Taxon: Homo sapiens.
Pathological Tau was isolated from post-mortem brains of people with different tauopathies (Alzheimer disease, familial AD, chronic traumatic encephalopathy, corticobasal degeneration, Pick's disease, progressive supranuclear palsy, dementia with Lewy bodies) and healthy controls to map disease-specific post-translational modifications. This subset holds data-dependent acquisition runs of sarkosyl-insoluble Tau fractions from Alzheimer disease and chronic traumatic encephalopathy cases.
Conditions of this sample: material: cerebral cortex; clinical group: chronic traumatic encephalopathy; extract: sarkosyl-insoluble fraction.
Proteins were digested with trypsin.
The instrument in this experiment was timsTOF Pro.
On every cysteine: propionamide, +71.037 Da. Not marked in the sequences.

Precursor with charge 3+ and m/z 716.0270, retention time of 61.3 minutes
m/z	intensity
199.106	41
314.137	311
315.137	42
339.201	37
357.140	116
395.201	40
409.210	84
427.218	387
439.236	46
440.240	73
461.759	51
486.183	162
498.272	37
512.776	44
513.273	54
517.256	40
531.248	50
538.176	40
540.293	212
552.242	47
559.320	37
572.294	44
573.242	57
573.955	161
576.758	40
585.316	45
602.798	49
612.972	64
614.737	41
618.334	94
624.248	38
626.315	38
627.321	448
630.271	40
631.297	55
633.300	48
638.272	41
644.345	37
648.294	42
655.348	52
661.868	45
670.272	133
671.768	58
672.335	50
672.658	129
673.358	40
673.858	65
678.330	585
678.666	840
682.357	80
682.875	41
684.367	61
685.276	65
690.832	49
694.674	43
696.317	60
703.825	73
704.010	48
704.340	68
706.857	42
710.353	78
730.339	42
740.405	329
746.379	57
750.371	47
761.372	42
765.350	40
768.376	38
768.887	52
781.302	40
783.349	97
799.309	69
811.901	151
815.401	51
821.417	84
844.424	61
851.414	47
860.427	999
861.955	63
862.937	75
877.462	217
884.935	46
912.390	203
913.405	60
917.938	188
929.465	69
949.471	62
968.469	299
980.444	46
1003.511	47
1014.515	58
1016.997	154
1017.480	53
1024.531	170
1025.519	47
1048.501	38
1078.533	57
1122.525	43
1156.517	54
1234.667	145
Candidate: LPTDPSGDEPIFHISHIDR 0.99
Mods: none; Elemental formula: C95H144N26O31; Calculated monoisotopic mass: 2145.0491 Da; Cleavages seen: 13 of 18; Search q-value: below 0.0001; Measured neutral mass: 2145.059 Da; Order taken from the database: G7-D8, P10-I11, H16-R19
Peak identities: y4 540.293, y5 +S 627.321, y6 +I 740.405, y7 +H 877.462, y7(2+) 439.236, y8 +F 1024.531, y8(2+) 512.776, y10 +PI 1234.667, y11(2+) +E 682.357, y13(2+) +GD 768.376, y14(2+) +S 811.901, y15(2+) +P 860.427, y16(2+) +D 917.938, y17(2+) +T 968.469, y18(2+) +P 1016.997, y18(3+) 678.330, b4 427.218, b8 783.349, b9 +E 912.390, b11 +PI 1122.525, b13(2+) +FH 703.825, y11-H2O(2+) 673.358, y15-H2O(2+) 851.414, b4-H2O 409.210, b8-H2O 765.350, p-NH3(3+) 710.353, int. PT 199.106, int. DPSG 357.140, int. PSGDE 486.183, y11-H2O(2+) M+1 673.858, y18(3+) M+1 678.666